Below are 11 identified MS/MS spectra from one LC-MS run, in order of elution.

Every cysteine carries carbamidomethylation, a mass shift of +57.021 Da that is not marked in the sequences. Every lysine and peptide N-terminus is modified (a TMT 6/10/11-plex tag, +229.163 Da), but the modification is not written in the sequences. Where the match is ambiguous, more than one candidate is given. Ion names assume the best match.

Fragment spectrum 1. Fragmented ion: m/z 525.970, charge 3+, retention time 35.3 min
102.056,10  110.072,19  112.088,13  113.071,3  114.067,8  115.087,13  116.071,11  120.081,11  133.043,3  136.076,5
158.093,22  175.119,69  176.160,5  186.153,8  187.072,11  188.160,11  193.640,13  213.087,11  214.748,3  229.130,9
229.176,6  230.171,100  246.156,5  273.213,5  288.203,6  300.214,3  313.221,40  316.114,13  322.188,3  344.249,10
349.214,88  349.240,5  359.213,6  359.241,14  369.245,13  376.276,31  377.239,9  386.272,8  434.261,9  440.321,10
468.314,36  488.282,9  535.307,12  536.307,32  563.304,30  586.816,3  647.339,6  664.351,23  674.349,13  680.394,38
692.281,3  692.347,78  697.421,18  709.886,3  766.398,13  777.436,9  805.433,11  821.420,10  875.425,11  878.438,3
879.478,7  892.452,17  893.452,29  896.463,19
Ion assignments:
y1: 376.276
y2: 536.307
y4: 766.398
y5: 879.478
b1: 386.272
b1^2+: 193.640
b4: 697.421
b4^2+: 349.214
y3-18: 647.339
y8-18^2+: 586.816
b2-17: 468.314
b4-17: 680.394
imm E: 102.056
imm R-17: 112.088
imm C(cam): 133.043
whole tag: 230.171
Peptide matches:
1. RVPDITECK: 99%
PTMs: only the fixed ones
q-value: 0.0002
Probably mixed in: FGEEIAR (2+, m/z 525.79): y1 175.119, y2 246.156, y3 359.241, b2 434.261, y4 488.282, b3 563.304, y6 674.349, b4 692.347, b5 805.433

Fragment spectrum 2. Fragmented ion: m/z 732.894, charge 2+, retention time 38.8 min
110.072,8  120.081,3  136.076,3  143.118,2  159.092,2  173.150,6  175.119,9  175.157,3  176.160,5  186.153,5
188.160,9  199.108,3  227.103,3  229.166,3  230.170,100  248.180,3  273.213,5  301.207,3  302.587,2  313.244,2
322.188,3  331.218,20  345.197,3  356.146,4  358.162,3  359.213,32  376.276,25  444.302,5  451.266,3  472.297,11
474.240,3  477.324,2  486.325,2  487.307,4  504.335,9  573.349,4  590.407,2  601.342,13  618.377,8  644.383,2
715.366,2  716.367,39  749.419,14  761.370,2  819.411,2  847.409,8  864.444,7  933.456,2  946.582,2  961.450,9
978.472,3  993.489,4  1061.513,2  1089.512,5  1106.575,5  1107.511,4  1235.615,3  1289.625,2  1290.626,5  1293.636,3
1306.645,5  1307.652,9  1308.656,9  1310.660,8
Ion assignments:
y1: 376.276
y2: 504.335
y3: 618.377
y4: 749.419
y5: 864.444
y6: 993.489
y7: 1106.575
b1: 359.213
b2: 472.297
b3: 601.342
b4: 716.367
b5: 847.409
b6: 961.450
b7: 1089.512
y2-18: 486.325
y2-17: 487.307
a1: 331.218
a2: 444.302
a3: 573.349
a5: 819.411
a6: 933.456
a7: 1061.513
int(LED): 358.162
whole tag: 230.170
Peptide matches:
1. ELEDMNQK: 99%
PTMs: only the fixed ones
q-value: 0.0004

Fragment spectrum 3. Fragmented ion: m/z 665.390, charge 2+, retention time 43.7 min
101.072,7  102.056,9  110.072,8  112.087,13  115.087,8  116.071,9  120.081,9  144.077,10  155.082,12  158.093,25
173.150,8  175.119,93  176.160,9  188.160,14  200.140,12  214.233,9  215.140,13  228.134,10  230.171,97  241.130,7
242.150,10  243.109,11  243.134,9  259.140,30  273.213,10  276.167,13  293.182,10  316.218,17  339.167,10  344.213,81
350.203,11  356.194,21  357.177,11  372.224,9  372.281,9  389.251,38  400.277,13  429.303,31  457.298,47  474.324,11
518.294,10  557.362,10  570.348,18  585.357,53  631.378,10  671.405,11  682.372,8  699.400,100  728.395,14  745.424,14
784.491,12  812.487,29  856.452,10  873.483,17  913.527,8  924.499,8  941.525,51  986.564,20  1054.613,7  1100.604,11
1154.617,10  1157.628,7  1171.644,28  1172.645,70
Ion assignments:
y1: 175.119
y2: 276.167
y3: 389.251
y4: 518.294
y5: 631.378
y6: 745.424
y7: 873.483
y8: 986.564
b1: 344.213
b2: 457.298
b3: 585.357
b4: 699.400
b5: 812.487
b6: 941.525
b7: 1054.613
y1-17: 158.093
y2-17: 259.140
y3-17: 372.224
y6-17: 728.395
y7-17: 856.452
b4-17: 682.372
b6-17: 924.499
a1: 316.218
a2: 429.303
a3: 557.362
a4: 671.405
a5: 784.491
a6: 913.527
int(NI-28): 200.140
int(IT): 215.140
int(NI): 228.134
int(IQ): 242.150
int(QN): 243.109
int(IE): 243.134
int(NIE-18): 339.167
int(IQN): 356.194
int(NIE): 357.177
imm Q: 101.072
imm E: 102.056
imm R-17: 112.087
whole tag: 230.171
Peptide matches:
1. NIQNIEITR: 99%
PTMs: only the fixed ones
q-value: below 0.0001

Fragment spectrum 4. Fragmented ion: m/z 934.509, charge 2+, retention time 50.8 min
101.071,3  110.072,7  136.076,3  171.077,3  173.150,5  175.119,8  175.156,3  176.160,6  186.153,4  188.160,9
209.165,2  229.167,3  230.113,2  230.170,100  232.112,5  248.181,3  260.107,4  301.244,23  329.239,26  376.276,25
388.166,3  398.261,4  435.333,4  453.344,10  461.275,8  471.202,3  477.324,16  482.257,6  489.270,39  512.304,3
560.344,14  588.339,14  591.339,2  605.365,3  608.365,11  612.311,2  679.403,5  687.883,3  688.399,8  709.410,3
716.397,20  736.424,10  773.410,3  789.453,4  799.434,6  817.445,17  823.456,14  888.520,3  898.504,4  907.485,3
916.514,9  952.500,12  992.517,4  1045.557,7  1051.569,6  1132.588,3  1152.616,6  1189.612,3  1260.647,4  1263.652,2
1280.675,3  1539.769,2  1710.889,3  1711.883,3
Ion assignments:
y1: 376.276
y2: 477.324
y3: 608.365
y4: 679.403
y5: 736.424
y6: 823.456
y7: 952.500
y8: 1051.569
y9: 1152.616
y10: 1280.675
y12: 1539.769
b1: 329.239
b2: 489.270
b3: 588.339
b4: 716.397
b5: 817.445
b6: 916.514
b7: 1045.557
b8: 1132.588
b9: 1189.612
b10: 1260.647
y3-17: 591.339
y10-17: 1263.652
b5-18: 799.434
b6-18: 898.504
a1: 301.244
a2: 461.275
a3: 560.344
a4: 688.399
a5: 789.453
a6: 888.520
int(QT): 230.113
int(CV-28): 232.112
int(CV): 260.107
int(CVQ): 388.166
imm Q: 101.071
whole tag: 230.170
Peptide matches:
1. VCVQTVESGAMTK: 99%
PTMs: only the fixed ones
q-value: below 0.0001

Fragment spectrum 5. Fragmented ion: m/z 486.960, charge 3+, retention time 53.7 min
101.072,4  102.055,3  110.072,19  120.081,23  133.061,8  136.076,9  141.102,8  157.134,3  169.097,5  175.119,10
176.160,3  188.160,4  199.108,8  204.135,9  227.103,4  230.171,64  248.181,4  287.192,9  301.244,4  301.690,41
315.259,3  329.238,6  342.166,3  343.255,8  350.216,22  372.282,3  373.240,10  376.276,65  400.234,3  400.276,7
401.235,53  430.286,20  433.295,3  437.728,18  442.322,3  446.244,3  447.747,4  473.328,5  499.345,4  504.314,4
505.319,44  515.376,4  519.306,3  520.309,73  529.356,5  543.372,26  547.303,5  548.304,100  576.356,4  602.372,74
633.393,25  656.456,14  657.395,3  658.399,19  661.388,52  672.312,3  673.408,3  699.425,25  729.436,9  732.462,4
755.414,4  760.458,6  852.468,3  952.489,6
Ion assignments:
y1: 376.276
y2: 505.319
y3: 602.372
y3^2+: 301.690
y4: 699.425
y4^2+: 350.216
b1: 287.192
b2: 401.235
b3: 548.304
b4: 661.388
b5: 760.458
a2: 373.240
a3: 520.309
a4: 633.393
a5: 732.462
int(PE-28): 199.108
int(PE): 227.103
imm E: 102.055
imm F: 120.081
whole tag: 230.171
Peptide matches:
1. GNFLVPPEK: 90%
PTMs: only the fixed ones
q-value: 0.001

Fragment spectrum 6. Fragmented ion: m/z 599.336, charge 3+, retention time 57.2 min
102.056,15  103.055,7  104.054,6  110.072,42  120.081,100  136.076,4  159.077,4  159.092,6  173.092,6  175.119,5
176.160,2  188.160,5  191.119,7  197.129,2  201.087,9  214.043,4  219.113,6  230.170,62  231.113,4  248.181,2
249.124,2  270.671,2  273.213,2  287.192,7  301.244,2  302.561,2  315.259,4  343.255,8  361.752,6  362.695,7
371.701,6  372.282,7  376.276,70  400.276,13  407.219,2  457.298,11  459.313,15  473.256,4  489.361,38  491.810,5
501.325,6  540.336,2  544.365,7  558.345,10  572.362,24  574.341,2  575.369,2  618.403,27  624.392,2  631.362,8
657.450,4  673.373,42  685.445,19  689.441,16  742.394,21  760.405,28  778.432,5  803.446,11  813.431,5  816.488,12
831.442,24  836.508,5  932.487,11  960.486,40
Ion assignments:
y1: 376.276
y2: 489.361
y3: 618.403
y4: 689.441
y5: 836.508
b1: 287.192
b2: 400.276
b3: 457.298
b4: 558.345
b5: 673.373
b6: 760.405
b7: 831.442
b8: 960.486
b4-18: 540.336
b6-18: 742.394
b7-18: 813.431
a2: 372.282
a7: 803.446
a8: 932.487
int(GT): 159.077
int(AE-28): 173.092
int(FA-28): 191.119
int(AE): 201.087
int(FA): 219.113
imm E: 102.056
imm F: 120.081
whole tag: 230.170
Peptide matches:
1. GIGTDSAEFAELK: 99%
PTMs: only the fixed ones
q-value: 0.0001

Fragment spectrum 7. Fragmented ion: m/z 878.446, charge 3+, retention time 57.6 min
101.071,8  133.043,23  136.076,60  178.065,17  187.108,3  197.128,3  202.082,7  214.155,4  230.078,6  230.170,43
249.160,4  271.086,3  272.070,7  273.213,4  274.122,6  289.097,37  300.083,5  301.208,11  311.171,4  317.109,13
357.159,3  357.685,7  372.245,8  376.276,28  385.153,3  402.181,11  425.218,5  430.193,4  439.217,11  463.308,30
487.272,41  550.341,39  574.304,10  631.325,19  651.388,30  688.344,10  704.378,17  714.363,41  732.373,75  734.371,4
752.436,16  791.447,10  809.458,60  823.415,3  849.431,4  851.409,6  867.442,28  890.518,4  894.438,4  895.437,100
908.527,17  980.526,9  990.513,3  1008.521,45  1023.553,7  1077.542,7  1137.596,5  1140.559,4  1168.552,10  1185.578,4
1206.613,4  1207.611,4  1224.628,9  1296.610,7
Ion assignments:
y1: 376.276
y2: 463.308
y3: 550.341
y4: 651.388
y5: 752.436
y6: 809.458
y7: 908.527
y8: 1023.553
y9: 1137.596
y10: 1224.628
b1: 301.208
b2: 372.245
b3: 487.272
b4: 574.304
b5: 631.325
b6: 732.373
b7: 895.437
b8: 1008.521
b9: 1168.552
b10: 1296.610
y6-18: 791.447
y7-18: 890.518
y10-18: 1206.613
y10-17: 1207.611
b6-18: 714.363
b8-18: 990.513
a1: 273.213
a6: 704.378
a7: 867.442
a8: 980.526
a9: 1140.559
int(SN): 202.082
int(ND): 230.078
int(IC): 274.122
int(CQ): 289.097
int(SND): 317.109
int(ICQ): 402.181
int(LSND): 430.193
imm Q: 101.071
imm C(cam): 133.043
imm Y: 136.076
whole tag: 230.170
Peptide matches:
1. AADSGTYICQLSNDVGTTSSK: 99%
PTMs: only the fixed ones
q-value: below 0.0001

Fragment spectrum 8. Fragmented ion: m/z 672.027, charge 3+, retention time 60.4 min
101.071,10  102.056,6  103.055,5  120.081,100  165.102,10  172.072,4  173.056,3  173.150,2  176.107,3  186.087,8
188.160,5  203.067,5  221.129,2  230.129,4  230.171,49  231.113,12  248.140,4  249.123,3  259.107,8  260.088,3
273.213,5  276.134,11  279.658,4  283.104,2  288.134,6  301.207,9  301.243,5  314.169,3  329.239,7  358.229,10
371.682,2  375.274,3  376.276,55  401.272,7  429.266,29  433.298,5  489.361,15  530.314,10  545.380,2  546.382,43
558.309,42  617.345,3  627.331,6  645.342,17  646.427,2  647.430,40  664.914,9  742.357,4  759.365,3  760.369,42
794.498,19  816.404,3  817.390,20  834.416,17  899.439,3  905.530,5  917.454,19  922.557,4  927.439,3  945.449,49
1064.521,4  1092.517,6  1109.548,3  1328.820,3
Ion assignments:
y1: 376.276
y2: 489.361
y3: 546.382
y4: 647.430
y5: 794.498
y6: 922.557
b1: 301.207
b2: 358.229
b3: 429.266
b4: 558.309
b5: 645.342
b6: 760.369
b7: 817.390
b8: 945.449
b9: 1092.517
y6-17: 905.530
b5-18: 627.331
b6-18: 742.357
b8-18: 927.439
a1: 273.213
a3: 401.272
a4: 530.314
a5: 617.345
a8: 917.454
a9: 1064.521
int(DG): 173.056
int(GQ): 186.087
int(SD): 203.067
int(FT-28): 221.129
int(FT-18): 231.113
int(QF-28): 248.140
int(FT): 249.123
int(SDG): 260.088
int(QF): 276.134
imm Q: 101.071
imm E: 102.056
imm F: 120.081
whole tag: 230.171
Peptide matches:
1. AGAESDGQFQFTGIK: 99%
PTMs: only the fixed ones
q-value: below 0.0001

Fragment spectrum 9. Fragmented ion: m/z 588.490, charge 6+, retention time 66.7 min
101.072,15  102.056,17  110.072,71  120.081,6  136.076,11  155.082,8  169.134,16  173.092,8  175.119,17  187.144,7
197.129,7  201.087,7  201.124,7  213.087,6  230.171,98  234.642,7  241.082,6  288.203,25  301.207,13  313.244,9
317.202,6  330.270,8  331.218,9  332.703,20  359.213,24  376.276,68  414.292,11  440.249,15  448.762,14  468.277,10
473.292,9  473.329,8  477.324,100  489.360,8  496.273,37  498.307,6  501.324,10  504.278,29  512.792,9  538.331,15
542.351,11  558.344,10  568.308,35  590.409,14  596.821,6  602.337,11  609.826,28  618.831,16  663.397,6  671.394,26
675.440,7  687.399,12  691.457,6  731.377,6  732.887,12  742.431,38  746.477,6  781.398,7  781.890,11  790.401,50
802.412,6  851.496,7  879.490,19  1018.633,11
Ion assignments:
y1: 376.276
y2: 477.324
y3: 590.409
y4: 691.457
b1: 301.207
b2: 414.292
b3: 542.351
b4: 671.394
b5: 742.431
b6: 879.490
b6^2+: 440.249
b7^2+: 504.278
b8^2+: 568.308
b9^2+: 618.831
b11^2+: 732.887
b12^2+: 790.401
b9-18^2+: 609.826
b12-18^2+: 781.398
b12-17^2+: 781.890
a6: 851.496
int(EA-28): 173.092
int(EA): 201.087
int(DK): 473.292
int(EDK): 602.337
int(EEDK): 731.377
imm Q: 101.072
imm E: 102.056
imm H: 110.072
whole tag: 230.171
Peptide matches:
1. ALQEAHQQTLDDLQAEEDKVNTLTK: 99%
PTMs: only the fixed ones
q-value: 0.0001

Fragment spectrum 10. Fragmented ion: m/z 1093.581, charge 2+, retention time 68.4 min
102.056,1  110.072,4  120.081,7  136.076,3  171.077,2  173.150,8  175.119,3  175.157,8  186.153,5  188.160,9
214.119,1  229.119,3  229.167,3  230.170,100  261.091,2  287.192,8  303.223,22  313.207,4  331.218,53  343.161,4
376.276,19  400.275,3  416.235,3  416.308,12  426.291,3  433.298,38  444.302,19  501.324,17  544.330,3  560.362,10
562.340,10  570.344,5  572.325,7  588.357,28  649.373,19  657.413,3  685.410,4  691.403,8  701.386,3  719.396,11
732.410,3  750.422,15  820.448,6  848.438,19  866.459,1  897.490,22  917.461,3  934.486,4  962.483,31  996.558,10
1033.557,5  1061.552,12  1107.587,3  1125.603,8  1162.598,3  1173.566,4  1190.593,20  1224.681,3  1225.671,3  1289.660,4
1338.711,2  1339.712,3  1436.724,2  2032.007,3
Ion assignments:
y1: 376.276
y2: 433.298
y3: 562.340
y4: 649.373
y5: 750.422
y6: 897.490
y7: 996.558
y8: 1125.603
y10: 1338.711
b1: 331.218
b2: 444.302
b3: 501.324
b4: 588.357
b5: 719.396
b6: 848.438
b7: 962.483
b8: 1061.552
b9: 1190.593
b10: 1289.660
b11: 1436.724
y3-18: 544.330
y5-18: 732.410
y8-18: 1107.587
b2-18: 426.291
b4-18: 570.344
b5-18: 701.386
b9-17: 1173.566
a1: 303.223
a2: 416.308
a4: 560.362
a5: 691.403
a6: 820.448
a7: 934.486
a8: 1033.557
a9: 1162.598
int(NV): 214.119
int(VE): 229.119
int(ME): 261.091
int(ENV): 343.161
imm E: 102.056
imm F: 120.081
whole tag: 230.170
y10 13C: 1339.712
Peptide matches:
1. TIGSMENVEVFTSEGK: 99%
PTMs: only the fixed ones
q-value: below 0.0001

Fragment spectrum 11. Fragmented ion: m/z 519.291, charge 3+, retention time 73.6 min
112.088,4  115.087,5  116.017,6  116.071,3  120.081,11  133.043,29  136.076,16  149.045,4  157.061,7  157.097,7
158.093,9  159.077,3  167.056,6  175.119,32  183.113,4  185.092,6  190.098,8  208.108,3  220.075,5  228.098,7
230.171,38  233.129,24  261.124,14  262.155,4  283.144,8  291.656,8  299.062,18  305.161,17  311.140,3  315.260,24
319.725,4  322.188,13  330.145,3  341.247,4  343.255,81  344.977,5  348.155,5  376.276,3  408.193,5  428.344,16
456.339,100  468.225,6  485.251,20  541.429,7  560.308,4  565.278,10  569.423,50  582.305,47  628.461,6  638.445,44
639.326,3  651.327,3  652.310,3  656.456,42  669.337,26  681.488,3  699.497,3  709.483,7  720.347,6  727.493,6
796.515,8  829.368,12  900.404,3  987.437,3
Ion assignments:
y1: 175.119
y2: 322.188
y3: 485.251
y4: 582.305
y4^2+: 291.656
y5: 669.337
y6: 829.368
y7: 900.404
y8: 987.437
b1: 343.255
b2: 456.339
b3: 569.423
b4: 656.456
b5: 727.493
y1-17: 158.093
y2-17: 305.161
y3-17: 468.225
y4-17: 565.278
y4-17^2+: 283.144
y5-18: 651.327
y5-17: 652.310
b4-18: 638.445
b5-18: 709.483
a1: 315.260
a2: 428.344
a3: 541.429
a4: 628.461
a5: 699.497
int(SP-28): 157.097
int(SA): 159.077
int(SP): 185.092
int(PY-28): 233.129
int(PY): 261.124
int(YF): 311.140
int(SPY-18): 330.145
int(SPY): 348.155
int(PYF): 408.193
imm R-17: 112.088
imm F: 120.081
imm C(cam): 133.043
imm Y: 136.076
whole tag: 230.171
Peptide matches:
1. LILSACSPYFR: 99%
PTMs: only the fixed ones
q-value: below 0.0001

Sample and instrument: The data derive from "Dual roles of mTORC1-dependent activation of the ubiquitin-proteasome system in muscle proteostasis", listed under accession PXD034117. The sample is from Mus musculus. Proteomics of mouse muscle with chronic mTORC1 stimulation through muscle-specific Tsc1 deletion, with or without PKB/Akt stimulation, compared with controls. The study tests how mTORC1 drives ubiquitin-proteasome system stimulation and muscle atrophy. Sample conditions: material: skeletal muscle. The digesting enzyme was trypsin. Spectrometer: Q Exactive HF.